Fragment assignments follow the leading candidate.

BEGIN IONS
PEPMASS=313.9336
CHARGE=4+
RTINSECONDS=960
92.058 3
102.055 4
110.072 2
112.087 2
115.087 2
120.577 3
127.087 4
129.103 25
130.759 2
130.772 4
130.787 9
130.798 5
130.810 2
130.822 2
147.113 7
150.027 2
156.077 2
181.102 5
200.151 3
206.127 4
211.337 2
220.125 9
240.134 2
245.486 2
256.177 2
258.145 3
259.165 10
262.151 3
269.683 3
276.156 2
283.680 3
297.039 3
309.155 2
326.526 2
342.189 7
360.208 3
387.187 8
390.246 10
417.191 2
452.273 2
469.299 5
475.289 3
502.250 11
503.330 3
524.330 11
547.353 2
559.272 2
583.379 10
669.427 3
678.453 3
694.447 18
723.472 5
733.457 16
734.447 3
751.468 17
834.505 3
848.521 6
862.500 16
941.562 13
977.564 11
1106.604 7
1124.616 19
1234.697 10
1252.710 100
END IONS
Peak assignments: imm. E = 102.06 | imm. R-NH3 = 112.09 | y1-H2O = 129.10 | y1 = 147.11 | b2 = 256.18 | y2-H2O = 258.15 | y2 = 276.16 | b5++ = 283.68 | b9+++ = 326.53 | y3-H2O = 387.19 | b4-NH3 = 452.27 | b4 = 469.30 | y4 = 502.25 | y5 = 559.27 | b6 = 694.45 | a7 = 723.47 | b7-H2O = 733.46 | b7-NH3 = 734.45 | b7 = 751.47 | b8 = 848.52 | b9 = 977.56 | b10 = 1106.60 | precursor = 1252.71
Ranking:
1. RVRGPKGPEEK: firm
Modified residues: none
Formula: C53H93N19O16
Explained intensity: 56%
Bonds covered: 8 of 10
Stretches of unproven order: R1-V2, R3-G4

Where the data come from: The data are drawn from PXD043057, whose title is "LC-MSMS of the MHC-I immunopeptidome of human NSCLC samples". Source organism: Homo sapiens. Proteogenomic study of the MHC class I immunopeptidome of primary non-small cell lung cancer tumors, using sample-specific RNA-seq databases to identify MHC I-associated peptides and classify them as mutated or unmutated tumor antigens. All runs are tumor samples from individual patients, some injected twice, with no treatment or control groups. Conditions of this sample: material: lung tumor tissue; clinical group: non-small cell lung carcinoma; extract: MHC class I immunoprecipitation (W6/32), eluted peptides. Which protease was used? None; the peptides were measured undigested. Instrument for these spectra: orbitrap.